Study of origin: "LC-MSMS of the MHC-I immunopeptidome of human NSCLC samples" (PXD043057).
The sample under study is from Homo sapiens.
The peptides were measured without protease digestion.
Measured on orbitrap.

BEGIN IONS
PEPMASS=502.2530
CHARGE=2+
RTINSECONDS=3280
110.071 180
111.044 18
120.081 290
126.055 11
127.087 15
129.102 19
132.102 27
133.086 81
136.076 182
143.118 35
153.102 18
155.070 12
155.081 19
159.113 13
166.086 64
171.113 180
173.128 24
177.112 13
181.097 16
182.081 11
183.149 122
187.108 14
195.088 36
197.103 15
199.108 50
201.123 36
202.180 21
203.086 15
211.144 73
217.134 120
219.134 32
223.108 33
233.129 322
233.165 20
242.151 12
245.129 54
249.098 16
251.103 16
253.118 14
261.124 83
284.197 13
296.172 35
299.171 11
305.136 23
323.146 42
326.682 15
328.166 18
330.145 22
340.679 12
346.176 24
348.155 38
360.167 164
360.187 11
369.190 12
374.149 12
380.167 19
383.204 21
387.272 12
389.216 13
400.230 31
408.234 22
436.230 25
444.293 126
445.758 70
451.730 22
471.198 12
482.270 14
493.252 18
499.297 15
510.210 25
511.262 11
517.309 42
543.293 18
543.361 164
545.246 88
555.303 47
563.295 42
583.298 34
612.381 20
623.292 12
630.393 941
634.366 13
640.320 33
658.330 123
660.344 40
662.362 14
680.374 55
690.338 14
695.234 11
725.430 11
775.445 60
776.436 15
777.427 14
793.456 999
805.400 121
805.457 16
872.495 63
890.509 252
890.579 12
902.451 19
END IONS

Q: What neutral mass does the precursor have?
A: Take the m/z, subtract 1.00728, multiply what remains by 2, and you get 1002.491 Da.

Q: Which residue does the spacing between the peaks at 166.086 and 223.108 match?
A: Spacing 57.022 -> glycine (G), residue mass 57.021.

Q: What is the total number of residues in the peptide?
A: 9 residues.

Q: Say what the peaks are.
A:
m/z 166.086: y1 +F
m/z 223.108: y2 +G
m/z 360.167: y3 +H
m/z 545.246: y5 +GQ
m/z 658.330: y6 +L
m/z 805.400: y7 +F
m/z 902.451: y8 +P
m/z 451.730: y8++
m/z 199.108: b2 +TP
m/z 346.176: b3 +F
m/z 471.198: y4-NH3
m/z 181.097: b2-H2O
m/z 328.166: b3-H2O
m/z 171.113: a2
m/z 493.252: precursor-H2O++
m/z 299.171: int LGQ
m/z 323.146: int GQH
m/z 380.167: int GQHG
m/z 436.230: int LGQH
m/z 543.293: int PFLGQ
m/z 110.071: H immonium
m/z 120.081: F immonium

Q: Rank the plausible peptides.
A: TPFLGQHGF, 0.99

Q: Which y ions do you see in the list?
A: y1, y2, y3, y5, y6, y7 and y8.

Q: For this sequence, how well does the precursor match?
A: Taking 502.2534 as the calculated m/z, the error equals -0.9 ppm.

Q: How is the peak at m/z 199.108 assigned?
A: Peak m/z 199.108 -> b2: the first 2 residues (TP), charge 1+.

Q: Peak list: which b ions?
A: b2 and b3.